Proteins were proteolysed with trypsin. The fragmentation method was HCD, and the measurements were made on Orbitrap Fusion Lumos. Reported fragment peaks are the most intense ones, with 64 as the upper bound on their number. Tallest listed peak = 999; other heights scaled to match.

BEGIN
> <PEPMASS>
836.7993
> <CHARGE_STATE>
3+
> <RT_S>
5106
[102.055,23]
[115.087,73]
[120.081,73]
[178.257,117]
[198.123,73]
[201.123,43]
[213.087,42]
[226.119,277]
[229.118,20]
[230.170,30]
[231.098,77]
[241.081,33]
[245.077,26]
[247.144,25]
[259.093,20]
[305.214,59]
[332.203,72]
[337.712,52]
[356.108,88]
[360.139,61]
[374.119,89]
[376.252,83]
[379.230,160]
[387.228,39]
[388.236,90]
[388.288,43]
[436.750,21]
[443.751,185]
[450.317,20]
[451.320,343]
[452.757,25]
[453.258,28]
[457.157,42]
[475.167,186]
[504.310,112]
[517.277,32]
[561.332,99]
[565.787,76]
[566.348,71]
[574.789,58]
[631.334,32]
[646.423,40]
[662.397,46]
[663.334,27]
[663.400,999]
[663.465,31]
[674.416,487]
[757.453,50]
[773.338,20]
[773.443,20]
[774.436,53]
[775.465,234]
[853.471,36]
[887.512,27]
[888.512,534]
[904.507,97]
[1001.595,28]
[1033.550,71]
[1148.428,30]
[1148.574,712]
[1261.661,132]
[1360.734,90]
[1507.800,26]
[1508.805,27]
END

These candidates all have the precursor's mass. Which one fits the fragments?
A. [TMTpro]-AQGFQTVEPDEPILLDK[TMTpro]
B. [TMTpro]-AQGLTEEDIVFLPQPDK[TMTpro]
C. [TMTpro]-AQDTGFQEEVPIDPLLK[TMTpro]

B ([TMTpro]-AQGLTEEDIVFLPQPDK[TMTpro]). Matched b and y ions per candidate: 5 for A, 17 for B and 3 for C.

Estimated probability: 99%
Peak identities: 451.320 -> y1 +K[TMTpro] | 566.348 -> y2 +D | 663.400 -> y3 +P | 332.203 -> y3^2+ | 888.512 -> y5 +PQ | 1001.595 -> y6 +L | 376.252 -> b1 +[TMTpro]-A | 504.310 -> b2 +Q | 561.332 -> b3 +G | 674.416 -> b4 +L | 775.465 -> b5 +T | 904.507 -> b6 +E | 1033.550 -> b7 +E | 1148.574 -> b8 +D | 1261.661 -> b9 +I | 1360.734 -> b10 +V | 1507.800 -> b11 +F | 773.443 -> y4-H2O | 774.436 -> y4-NH3 | 387.228 -> y4-H2O^2+ | 757.453 -> b5-H2O | 646.423 -> a4 | 198.123 -> int. PQ-CO | 201.123 -> int. DI-CO | 213.087 -> int. PD | 226.119 -> int. PQ | 229.118 -> int. DI | 231.098 -> int. TE | 241.081 -> int. EE-H2O | 245.077 -> int. ED | 247.144 -> int. VF | 259.093 -> int. EE | 356.108 -> int. EED-H2O | 360.139 -> int. TEE | 374.119 -> int. EED | 475.167 -> int. TEED | 102.055 -> E immonium | 120.081 -> F immonium | 305.214 -> intact tag | 1508.805 -> b11 isotope